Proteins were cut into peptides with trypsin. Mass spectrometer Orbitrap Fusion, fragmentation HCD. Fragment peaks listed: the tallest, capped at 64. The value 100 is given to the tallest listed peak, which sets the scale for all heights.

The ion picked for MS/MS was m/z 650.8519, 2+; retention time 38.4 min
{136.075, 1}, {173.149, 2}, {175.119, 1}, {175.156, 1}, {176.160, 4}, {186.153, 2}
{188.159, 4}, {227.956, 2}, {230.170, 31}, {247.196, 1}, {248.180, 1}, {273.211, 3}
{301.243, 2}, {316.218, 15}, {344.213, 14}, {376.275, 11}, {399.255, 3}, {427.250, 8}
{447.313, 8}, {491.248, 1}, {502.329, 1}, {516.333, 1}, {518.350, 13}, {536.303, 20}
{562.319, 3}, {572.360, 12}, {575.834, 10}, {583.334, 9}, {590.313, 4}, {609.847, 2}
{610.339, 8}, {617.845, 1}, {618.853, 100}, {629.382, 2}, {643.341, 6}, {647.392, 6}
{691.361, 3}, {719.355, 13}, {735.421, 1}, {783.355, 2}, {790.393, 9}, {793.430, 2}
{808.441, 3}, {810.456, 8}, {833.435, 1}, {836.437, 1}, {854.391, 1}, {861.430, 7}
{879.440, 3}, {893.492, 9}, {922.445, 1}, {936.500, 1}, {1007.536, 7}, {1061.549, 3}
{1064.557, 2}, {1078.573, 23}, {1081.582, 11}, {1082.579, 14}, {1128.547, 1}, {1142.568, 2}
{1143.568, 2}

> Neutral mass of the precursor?
First m/z − 1.00728, then × 2: 1299.689 Da.

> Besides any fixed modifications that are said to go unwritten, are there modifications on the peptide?
Yes, list a TMT 6/10/11-plex tag on the N-terminus, oxidation on M2 and a TMT 6/10/11-plex tag on K7.

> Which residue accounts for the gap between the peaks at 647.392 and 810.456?
Observed difference: 163.064. Matching residue: tyrosine (Y). Residue mass: 163.063.

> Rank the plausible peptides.
[TMT6plex]-NM[Oxidation]YEAAK[TMT6plex]
Est. probability: 99%
Could also be: none found

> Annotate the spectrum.
y1 (376.28), y2 (447.31), y3 (518.35), y4 (647.39), y5 (810.46), b1 (344.21), b2 (491.25), b4 (783.36), b5 (854.39), y4-H2O (629.38), y5-NH3 (793.43), y6-CH4SO (893.49), b2-CH4SO (427.25), b3-CH4SO (590.31), b4-CH4SO (719.36), b5-CH4SO (790.39), b6-CH4SO (861.43), a1 (316.22), p-CH4SO^2 (618.85), imm. Y (136.08), cleaved tag (230.17)

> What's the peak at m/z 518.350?
Ion y3 is the peak at m/z 518.350: the last 3 residues (AAK), charge 1+.

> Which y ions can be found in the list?
y1, y2, y3, y4 and y5.